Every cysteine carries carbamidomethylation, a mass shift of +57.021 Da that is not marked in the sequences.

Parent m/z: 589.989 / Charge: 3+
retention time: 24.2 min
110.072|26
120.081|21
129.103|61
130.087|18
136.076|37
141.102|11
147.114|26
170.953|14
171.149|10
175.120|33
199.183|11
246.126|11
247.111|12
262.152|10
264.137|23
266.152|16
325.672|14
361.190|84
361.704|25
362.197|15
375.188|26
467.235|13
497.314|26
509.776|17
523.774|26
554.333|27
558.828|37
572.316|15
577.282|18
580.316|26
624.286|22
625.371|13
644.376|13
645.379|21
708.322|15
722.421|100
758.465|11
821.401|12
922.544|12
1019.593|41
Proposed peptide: M(ox)E(-h2o)KPPAPPSLPAGPPGVK (strong)
PTMs: oxidation on M1 and dehydration on E2; Chemical formula: C81H130N20O22S; Share of listed intensity explained: 46%; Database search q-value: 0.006; Protein: Splicing factor 3A subunit 2 (SF3A2, Q15428); Protein positions: 214-231; Measured neutral mass: 1766.945 Da; Residues whose order the peaks leave open: M1-A6, P14-V17
Ions assigned:
y(1)-H2O	129.103
y(1)-NH3	130.087
y(1)	147.114
internal PPA	266.152
b(7)++	375.188
b(9)++	467.235
y(5)	497.314
b(10)++	523.774
y(6)	554.333
y(12)++	558.828
y(7)	625.371
y(8)	722.421
y(10)	922.544
y(11)	1019.593

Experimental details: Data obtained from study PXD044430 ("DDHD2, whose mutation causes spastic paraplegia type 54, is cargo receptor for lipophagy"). Taxon: Homo sapiens. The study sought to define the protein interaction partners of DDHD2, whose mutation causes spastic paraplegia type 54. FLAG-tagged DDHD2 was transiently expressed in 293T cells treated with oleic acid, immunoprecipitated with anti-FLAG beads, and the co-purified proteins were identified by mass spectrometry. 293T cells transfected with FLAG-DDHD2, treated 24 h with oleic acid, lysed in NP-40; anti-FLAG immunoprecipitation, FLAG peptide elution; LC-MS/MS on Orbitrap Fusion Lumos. Conditions of this sample: strain: 293T; material: cell lysate; genotype: FLAG-DDHD2 overexpression; treatment: oleic acid; extract: anti-FLAG immunoprecipitation. Enzyme used for proteolysis: trypsin. MS/MS on Orbitrap Fusion Lumos, fragmentation by HCD.